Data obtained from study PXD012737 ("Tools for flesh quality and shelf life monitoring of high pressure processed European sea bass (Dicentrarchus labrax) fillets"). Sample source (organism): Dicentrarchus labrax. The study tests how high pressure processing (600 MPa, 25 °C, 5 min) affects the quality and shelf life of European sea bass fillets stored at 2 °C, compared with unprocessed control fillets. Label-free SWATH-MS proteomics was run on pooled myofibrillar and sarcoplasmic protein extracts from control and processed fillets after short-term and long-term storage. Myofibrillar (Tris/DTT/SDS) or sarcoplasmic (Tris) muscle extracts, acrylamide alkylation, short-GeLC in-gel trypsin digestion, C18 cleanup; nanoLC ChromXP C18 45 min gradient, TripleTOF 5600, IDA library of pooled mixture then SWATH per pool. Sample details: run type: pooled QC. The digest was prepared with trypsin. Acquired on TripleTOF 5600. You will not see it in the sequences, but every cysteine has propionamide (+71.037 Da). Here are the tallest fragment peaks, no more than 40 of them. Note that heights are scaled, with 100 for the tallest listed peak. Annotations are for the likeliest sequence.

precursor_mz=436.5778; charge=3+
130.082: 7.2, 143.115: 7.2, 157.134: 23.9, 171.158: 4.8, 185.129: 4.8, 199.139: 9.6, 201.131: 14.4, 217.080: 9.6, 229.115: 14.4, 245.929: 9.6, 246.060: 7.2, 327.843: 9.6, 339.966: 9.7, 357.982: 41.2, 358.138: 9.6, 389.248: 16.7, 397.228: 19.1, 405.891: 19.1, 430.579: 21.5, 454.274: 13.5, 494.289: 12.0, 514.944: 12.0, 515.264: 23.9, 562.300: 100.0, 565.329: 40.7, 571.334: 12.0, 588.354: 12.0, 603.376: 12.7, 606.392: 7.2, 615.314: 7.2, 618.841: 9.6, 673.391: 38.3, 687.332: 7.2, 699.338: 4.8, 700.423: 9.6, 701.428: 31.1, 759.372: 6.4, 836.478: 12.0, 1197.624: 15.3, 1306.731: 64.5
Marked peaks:
mz,ion
606.392,y(5)
836.478,y(7)
454.274,y(8)^2
562.300,y(10)^2
618.841,y(11)^2
185.129,b(2)
157.134,a(2)
430.579,p-H2O^3
Peptide matches: {"ALTDAETKAFLK": "90%"}
Molecular formula: C59H98N14O19
Monoisotopic mass: 1306.7133 Da
Error: -1.3 ppm
Share of listed intensity explained: 27%
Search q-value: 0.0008
Taxon: Dicentrarchus labrax
Stretches of unproven order: T3-D4, E6-T7, K8-K12